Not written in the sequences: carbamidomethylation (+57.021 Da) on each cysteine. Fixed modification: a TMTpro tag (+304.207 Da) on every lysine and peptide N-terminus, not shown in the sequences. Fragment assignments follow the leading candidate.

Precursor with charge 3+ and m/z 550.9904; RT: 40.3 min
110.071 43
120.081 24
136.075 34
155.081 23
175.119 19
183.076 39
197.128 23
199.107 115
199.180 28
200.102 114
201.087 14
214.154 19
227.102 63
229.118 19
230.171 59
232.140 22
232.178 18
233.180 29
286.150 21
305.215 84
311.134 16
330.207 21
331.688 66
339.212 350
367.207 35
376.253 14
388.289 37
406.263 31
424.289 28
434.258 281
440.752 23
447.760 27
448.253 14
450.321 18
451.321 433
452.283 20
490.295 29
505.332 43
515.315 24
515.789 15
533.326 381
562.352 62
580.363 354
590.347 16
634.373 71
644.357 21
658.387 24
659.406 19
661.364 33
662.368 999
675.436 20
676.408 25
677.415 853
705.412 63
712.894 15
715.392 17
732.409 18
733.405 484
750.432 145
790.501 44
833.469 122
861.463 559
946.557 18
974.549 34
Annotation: 451.321 y1 +K, 580.363 y2 +E, 677.415 y3 +P, 339.212 y3++, 790.501 y4 +L, 434.258 b1 +E, 533.326 b2 +V, 662.368 b3 +E, 733.405 b4 +A, 861.463 b5 +Q, 974.549 b6 +L, 562.352 y2-H2O, 659.406 y3-H2O, 330.207 y3-H2O++, 515.315 b2-H2O, 644.357 b3-H2O, 715.392 b4-H2O, 406.263 a1, 505.332 a2, 634.373 a3, 705.412 a4, 833.469 a5, 946.557 a6, 183.076 internal-EA-H2O, 199.107 internal-PE-CO, 200.102 internal-AQ, 201.087 internal-EA, 227.102 internal-PE, 229.118 internal-VE, 305.215 whole tag
Leading candidate: EVEAQLPEK (firm)
Modifications: only the fixed ones
Chemical formula: C61[13C]14H125N13[15N]4O23
Calculated monoisotopic mass: 1649.9485 Da
Error: +0.5 ppm
Intensity explained: 85%
Backbone bonds with an ion: 8 of 8
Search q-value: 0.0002
Source protein: SWI/SNF-related matrix-associated actin-dependent regulator of chromatin subfamily A member 4 (SMARCA4, P51532)
Location: 983-991
Species: Homo sapiens
Neutral mass: 1649.949 Da

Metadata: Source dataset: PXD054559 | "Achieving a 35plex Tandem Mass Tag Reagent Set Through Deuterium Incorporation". The sample is from Homo sapiens. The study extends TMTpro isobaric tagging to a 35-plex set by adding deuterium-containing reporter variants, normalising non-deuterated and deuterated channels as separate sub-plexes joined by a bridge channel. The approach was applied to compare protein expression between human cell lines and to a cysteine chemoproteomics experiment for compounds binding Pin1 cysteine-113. Cell lysis in 8 M urea/EPPS, reduction (TCEP), alkylation (iodoacetamide), chloroform-methanol precipitation, Lys-C/trypsin digestion, TMTpro/TMTproD labelling with bridge channel, pooling, Sep-Pak desalting; Orbitrap Exploris 480 / Eclipse LC-MS/MS. Experimental condition: material: cells. enzyme=trypsin. Fragmentation technique: HCD.